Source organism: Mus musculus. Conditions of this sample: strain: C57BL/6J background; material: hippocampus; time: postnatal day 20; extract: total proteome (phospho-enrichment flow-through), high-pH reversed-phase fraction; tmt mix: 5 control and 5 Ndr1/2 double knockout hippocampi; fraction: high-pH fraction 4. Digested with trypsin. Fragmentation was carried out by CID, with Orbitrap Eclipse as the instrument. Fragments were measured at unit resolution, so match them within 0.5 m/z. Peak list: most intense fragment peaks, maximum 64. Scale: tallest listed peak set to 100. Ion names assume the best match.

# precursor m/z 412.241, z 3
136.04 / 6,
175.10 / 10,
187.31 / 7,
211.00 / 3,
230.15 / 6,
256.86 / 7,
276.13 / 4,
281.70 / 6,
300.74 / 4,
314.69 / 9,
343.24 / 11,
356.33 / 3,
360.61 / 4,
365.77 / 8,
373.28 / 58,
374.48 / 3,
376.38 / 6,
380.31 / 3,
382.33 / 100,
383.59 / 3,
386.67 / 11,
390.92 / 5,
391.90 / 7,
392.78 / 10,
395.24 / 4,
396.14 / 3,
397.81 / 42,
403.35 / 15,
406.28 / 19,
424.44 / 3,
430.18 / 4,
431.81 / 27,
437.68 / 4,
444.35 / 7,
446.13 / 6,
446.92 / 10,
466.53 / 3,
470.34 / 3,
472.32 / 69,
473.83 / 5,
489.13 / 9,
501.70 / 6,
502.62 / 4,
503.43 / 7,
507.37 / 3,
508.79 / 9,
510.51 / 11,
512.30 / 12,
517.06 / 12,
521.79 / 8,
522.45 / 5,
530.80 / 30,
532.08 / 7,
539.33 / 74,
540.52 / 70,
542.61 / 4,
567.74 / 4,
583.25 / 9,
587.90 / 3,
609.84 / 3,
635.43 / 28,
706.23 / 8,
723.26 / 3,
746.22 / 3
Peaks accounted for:
| m/z | ion |
|---|---|
| 175.10 | y1 +R |
| 276.13 | y2 +T |
| 373.28 | y3 +P |
| 300.74 | y5++ +AR |
| 382.33 | y6++ +Y |
| 446.92 | y7++ +E |
| 343.24 | b1 +[+229.1629]-I |
| 472.32 | b2 +E |
| 635.43 | b3 +Y |
| 431.81 | b5++ +AR |
| 530.80 | b7++ +PT |
| 512.30 | y4-NH3 |
| 521.79 | b7-H2O++ |
| 444.35 | a2 |
| 406.28 | precursor-H2O+++ |
| 136.04 | imm. Y |
ID: [+229.1629]-IEYARPTR
Match probability: 99%
Elemental formula: C52[13C]4H92N15[15N]O15; Share of listed intensity explained: 48%; Protein: Heterogeneous nuclear ribonucleoprotein L-like (Hnrnpll, Q921F4); Organism: Mus musculus; Observed mass: 1233.701 Da; Residues the ladder does not order: A4-R5